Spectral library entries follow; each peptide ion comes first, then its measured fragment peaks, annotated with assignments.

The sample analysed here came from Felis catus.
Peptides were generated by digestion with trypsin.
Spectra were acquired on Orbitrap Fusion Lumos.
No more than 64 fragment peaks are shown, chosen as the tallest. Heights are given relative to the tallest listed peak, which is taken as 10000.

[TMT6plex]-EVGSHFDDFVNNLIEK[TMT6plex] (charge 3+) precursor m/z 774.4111
[
110.071 2612 "imm H"
120.080 2910 "imm F"
133.042 1533
136.075 3069
148.217 1626
148.226 2888
148.244 5103
148.253 3201
148.261 1486
159.091 1602
169.133 5830
175.118 2296
183.149 1285
197.128 6089
213.159 1237
230.169 7246 "cleaved tag"
246.126 1766
282.180 1165
296.196 1945
356.201 1382
361.195 1190 "b5-H2O++"
376.275 6880 "y1"
433.297 3977
473.327 5176
501.249 2360 "b7++"
505.318 4280 "y2"
543.370 1392
546.380 3149
558.760 10000 "b8++"
562.844 1230
602.332 3333 "b4"
618.298 3762
618.402 4351 "y3"
632.296 2507 "b9++"
639.834 1407
719.364 1394
722.356 2056
731.487 1942 "y4"
732.853 1366
736.742 2810
738.846 1429 "b11++"
739.393 1592 "b5"
742.986 1113
795.869 1442 "b12++"
807.946 1530
821.422 3037
846.427 1249
847.418 1637
865.466 1234
899.537 1622
914.994 2057
916.480 1193
951.012 1207
959.565 1859 "y6"
981.459 1465
990.518 1394
1009.480 3101
1010.488 4746
1056.080 3765
1094.534 1310
1138.526 2559
1139.528 5610
1252.609 8242
1351.676 2749
]
Match probability: 0.99

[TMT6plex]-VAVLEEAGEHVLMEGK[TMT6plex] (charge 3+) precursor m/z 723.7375
[
101.071 936
102.055 1339 "imm E"
110.071 10000 "imm H"
120.080 1498
133.042 1768
136.075 2457
159.091 1046
175.119 1247
178.238 1722
230.169 6941 "cleaved tag"
258.108 1104 "internal EAG"
298.183 1397
329.238 1105 "b1"
343.253 1439
376.275 5208 "y1"
400.275 1361 "b2"
414.746 1003
428.767 1011
433.296 3358 "y2"
464.270 1301
471.278 1022
477.321 1096
489.359 1853
499.343 1896 "b3"
502.272 1180
502.775 1986
533.290 1140
551.300 4339
562.339 4201 "y3"
586.337 1158
612.428 1474 "b4"
617.417 1615
618.841 2628
629.380 1029
632.839 9535 "b10++"
636.392 1047
664.384 4670
668.375 1122
682.373 2406 "b11++"
693.378 6839 "y4"
700.427 1232
717.753 2451
718.464 2225
733.400 1155
738.914 2016 "b12++"
741.468 2749 "b5"
806.461 9527 "y5"
824.416 2942
856.520 1502
870.509 2078 "b6"
881.360 1579
905.529 2635 "y6"
941.549 954 "b7"
952.473 1918
961.497 934
998.568 2508 "b8"
1007.073 1067
1086.569 1683
1099.620 1514 "a9"
1127.611 8728 "b9"
1199.654 1099
1200.653 2012
1313.735 1925
1319.659 1170
]
Match probability: 0.99

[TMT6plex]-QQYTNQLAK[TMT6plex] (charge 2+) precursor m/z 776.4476
[
110.071 2232
136.075 621 "imm Y"
151.024 430
173.371 441
175.119 475
175.156 837
193.306 447
225.098 512
230.170 10000 "cleaved tag"
247.952 587
248.180 520
249.082 570
330.234 1585 "a1"
357.152 707
358.228 5142 "b1"
376.275 5779 "y1"
383.215 588
418.250 1515
447.243 684
447.313 4679 "y2"
458.291 907 "a2"
486.288 3983 "b2"
495.927 628
528.775 637
534.341 548
560.397 2159 "y3"
566.801 648
567.822 1414
583.608 623
621.355 1478 "a3"
631.024 564
649.350 2181 "b3"
652.859 820
666.851 1078
688.456 838 "y4"
744.402 1230
750.397 2256 "b4"
754.437 885
767.441 890 "precursor-H2O++"
767.934 5049 "precursor-NH3++"
802.498 2023 "y5"
836.442 715 "a5"
864.440 1773 "b5"
881.460 1166
903.545 3289 "y6"
939.323 602
964.504 1460 "a6"
992.499 3995 "b6"
993.489 884
1037.588 648
1066.609 3186 "y7"
1077.591 638 "a7"
1088.557 659 "b7-NH3"
1105.581 2401 "b7"
1124.602 808
1134.631 979
1176.625 2157 "b8"
1194.657 3667 "y8"
1322.725 1374
1376.746 942
1377.737 1259
1393.760 3319
1394.762 7118
1396.768 3510
]
Match probability: 0.99

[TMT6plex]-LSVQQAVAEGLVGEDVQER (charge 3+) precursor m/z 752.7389
[
101.071 1595 "imm Q"
110.071 1632
120.080 2988
136.075 4194
175.118 2766 "y1"
185.091 2216
186.123 3438
214.118 2832
230.170 5322 "cleaved tag"
258.108 2264 "internal AEG"
329.210 5205
337.723 1577
361.186 2651
376.275 6206
393.239 6040
428.758 5796
430.285 1549 "b2"
445.233 1642
473.327 1488
478.292 2070
505.317 2341
513.811 1693
520.230 1353
521.292 2286
529.353 3403 "b3"
531.287 3137 "y4"
557.348 1396
569.292 1663
571.797 1366
614.381 1166
619.358 1824
621.342 1570
634.377 2054
644.375 1260
646.317 1829 "y5"
657.412 4597 "b4"
672.376 1267
692.377 1917
698.811 4238
720.415 1636
748.418 8276
775.356 1421 "y6"
785.470 2935 "b5"
826.390 1832
827.374 2345
832.377 10000 "y7"
856.507 8208 "b6"
859.461 1371
861.500 4446
889.458 2285
903.472 1643
907.469 2499
909.561 1193
921.481 3354
931.446 4890 "y8"
955.571 3323 "b7"
1006.537 1863
1039.448 6343
1044.522 1260 "y9"
1101.551 3135 "y10"
1202.511 1177
1212.680 1407 "b10"
1299.566 2598
1301.622 1312 "y12"
]
Match probability: 0.99